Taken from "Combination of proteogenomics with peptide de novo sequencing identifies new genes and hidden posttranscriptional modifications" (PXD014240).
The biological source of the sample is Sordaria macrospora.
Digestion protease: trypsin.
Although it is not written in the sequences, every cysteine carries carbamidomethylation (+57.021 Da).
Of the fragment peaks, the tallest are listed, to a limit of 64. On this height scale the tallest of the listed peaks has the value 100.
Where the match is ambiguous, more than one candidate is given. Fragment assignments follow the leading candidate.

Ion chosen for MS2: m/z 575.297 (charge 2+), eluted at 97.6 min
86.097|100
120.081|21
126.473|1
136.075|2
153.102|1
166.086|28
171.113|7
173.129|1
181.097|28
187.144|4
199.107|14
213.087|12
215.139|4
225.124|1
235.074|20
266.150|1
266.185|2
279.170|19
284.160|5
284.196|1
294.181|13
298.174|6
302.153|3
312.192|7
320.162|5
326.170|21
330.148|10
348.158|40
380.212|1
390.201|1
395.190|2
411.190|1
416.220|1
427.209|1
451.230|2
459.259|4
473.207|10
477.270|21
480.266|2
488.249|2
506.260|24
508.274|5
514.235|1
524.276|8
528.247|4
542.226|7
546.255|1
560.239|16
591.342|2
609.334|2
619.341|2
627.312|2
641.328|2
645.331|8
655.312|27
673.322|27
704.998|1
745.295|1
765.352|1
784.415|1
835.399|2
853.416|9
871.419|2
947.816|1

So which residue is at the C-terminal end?
Phenylalanine, F.

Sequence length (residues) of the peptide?
Length: 10 residues.

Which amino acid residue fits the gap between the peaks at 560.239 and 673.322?
A residue mass of 113.084, that of leucine or isoleucine (L/I), matches the observed gap of 113.083.

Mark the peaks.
{"166.086": "y(1)", "279.170": "y(2)", "477.270": "y(4)", "235.074": "b(2)", "348.158": "b(3)", "560.239": "b(5)", "673.322": "b(6)", "871.419": "b(8)", "459.259": "y(4)-H2O", "284.160": "b(3)-CH4SO", "330.148": "b(3)-H2O", "542.226": "b(5)-H2O", "655.312": "b(6)-H2O", "853.416": "b(8)-H2O", "320.162": "a(3)", "645.331": "a(6)", "171.113": "internal-PT-CO", "181.097": "internal-PT-H2O", "187.144": "internal-TL-CO", "199.107": "internal-PT", "213.087": "internal-PD", "215.139": "internal-TL", "294.181": "internal-IPT-H2O", "298.174": "internal-SIP", "312.192": "internal-IPT", "326.170": "internal-IPD", "86.097": "imm L/I", "120.081": "imm F"}

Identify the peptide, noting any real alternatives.
M(+15.99)SIPDIPTLF (confident)

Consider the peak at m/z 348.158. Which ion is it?
The ion b(3) gives the peak at m/z 348.158; it corresponds to the first 3 residues (MSI), charge 1+.